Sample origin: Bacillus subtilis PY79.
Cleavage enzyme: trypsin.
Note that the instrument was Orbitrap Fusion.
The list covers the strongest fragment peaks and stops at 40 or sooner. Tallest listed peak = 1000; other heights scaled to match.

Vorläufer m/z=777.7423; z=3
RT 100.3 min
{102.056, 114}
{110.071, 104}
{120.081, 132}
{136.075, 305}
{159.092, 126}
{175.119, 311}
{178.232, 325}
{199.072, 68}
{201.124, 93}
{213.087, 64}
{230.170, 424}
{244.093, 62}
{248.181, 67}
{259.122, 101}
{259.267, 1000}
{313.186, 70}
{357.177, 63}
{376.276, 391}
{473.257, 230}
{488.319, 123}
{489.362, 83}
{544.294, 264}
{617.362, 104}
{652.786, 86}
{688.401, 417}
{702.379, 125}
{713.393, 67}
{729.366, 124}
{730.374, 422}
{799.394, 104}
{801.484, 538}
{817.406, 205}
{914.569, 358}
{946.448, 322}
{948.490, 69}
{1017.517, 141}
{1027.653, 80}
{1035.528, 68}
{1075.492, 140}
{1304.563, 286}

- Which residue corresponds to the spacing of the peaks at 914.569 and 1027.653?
  Observed 113.084, residue mass 113.084, matched to leucine or isoleucine (L/I).

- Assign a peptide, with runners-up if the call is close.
  [TMT6plex]-QDAWSEENDLLLAETVLR, confident, 99%

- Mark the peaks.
  y1 175.12, y4 488.32, y5 617.36, y6 688.40, y7 801.48, y8 914.57, y9 1027.65, b2 473.26, b3 544.29, b4 730.37, b5 817.41, b6 946.45, b7 1075.49, b9 1304.56, b5-18 799.39, a4 702.38, internal TV 201.12, internal EN 244.09, immonium E 102.06, immonium W 159.09, cleaved tag 230.17